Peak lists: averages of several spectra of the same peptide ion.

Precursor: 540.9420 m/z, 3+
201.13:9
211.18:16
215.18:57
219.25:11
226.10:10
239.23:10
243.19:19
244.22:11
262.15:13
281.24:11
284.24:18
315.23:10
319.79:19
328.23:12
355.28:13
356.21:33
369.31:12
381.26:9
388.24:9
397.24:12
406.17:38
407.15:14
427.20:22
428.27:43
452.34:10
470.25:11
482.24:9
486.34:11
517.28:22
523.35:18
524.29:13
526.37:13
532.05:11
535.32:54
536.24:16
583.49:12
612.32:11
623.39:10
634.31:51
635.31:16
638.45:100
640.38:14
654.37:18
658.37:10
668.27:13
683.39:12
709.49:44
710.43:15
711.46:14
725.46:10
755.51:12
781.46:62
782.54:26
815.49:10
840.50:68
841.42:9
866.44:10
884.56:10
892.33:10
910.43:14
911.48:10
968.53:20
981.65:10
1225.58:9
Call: VALIENAEFVEGSDK (near certain)
Modifications: none
Elemental formula: C71H113N17O26
Share of listed intensity explained: 37%
Protein's organism: Escherichia coli
Order not shown by the fragments: V1-L3, V10-E11, G12-S13, D14-K15
What each peak is:
y2: 262.15
b3: 284.24
b7++: 356.21
a4: 369.31
y4-H2O: 388.24
b4: 397.24
y4: 406.17
y4 isotope: 407.15
y5-H2O: 517.28
b5: 526.37
b6-NH3: 623.39
y6: 634.31
y6 isotope: 635.31
b6: 640.38
y7: 781.46
y7 isotope: 782.54
b8: 840.50
b8 isotope: 841.42
y8: 910.43
y8 isotope: 911.48

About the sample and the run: organism=Escherichia coli. Fragmentation used: HCD. Fragments were measured at unit resolution, so match them within 0.5 m/z.